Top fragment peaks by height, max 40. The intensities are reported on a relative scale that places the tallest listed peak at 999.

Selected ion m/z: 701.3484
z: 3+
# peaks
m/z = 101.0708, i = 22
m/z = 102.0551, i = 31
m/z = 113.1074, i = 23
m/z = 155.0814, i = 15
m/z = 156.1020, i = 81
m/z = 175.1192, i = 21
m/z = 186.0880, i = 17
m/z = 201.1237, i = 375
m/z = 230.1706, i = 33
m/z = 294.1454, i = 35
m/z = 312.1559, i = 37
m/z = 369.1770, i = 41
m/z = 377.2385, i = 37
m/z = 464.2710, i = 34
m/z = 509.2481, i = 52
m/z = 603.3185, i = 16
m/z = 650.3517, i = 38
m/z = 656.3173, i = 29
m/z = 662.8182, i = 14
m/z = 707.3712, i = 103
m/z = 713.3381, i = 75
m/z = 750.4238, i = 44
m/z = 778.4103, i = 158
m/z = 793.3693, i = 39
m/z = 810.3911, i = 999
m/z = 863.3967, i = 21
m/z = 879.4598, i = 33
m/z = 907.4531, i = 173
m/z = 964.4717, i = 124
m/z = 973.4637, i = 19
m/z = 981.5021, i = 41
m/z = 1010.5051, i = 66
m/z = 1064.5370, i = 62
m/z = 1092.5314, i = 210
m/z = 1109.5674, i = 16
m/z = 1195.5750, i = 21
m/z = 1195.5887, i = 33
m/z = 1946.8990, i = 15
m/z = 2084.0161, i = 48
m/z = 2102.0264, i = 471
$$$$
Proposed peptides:
1) [+229.1629]-FSWGAEGQK[+72.0211]PGFGYGGR | 75%
2) something unlisted | 25%
Measured neutral mass: 2101.023 Da
Interpreted peaks: 810.3911 is y8, 2102.0264 is parent, 1092.5314 is b8, 907.4531 is b6, 778.4103 is b5, 964.4717 is b7, 707.3712 is b4, 713.3381 is y7, 1010.5051 is y9, 1064.5370 is a8, 509.2481 is y5, 793.3693 is y8-NH3, 650.3517 is b3, 377.2385 is b1, 464.2710 is b2, 230.1706 is whole tag, 1195.5887 is y11, 879.4598 is a6, 102.0551 is imm(E), 656.3173 is y6, 101.0708 is imm(Q), 863.3967 is y16++, 175.1192 is y1, 186.0880 is int GQ, 155.0814 is int PG, 662.8182 is y12++

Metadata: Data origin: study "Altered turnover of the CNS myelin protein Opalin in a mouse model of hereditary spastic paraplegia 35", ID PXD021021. This one is from Mus musculus. Experimental condition: material: brain myelin; mixed conditions: wild type and FA2H knockout at 6, 13 and 17 months. The peptides result from digestion with trypsin. The peptides were measured on LTQ Orbitrap Velos. Processing: isotope clusters collapsed and converted to charge 1; other peaks left as measured.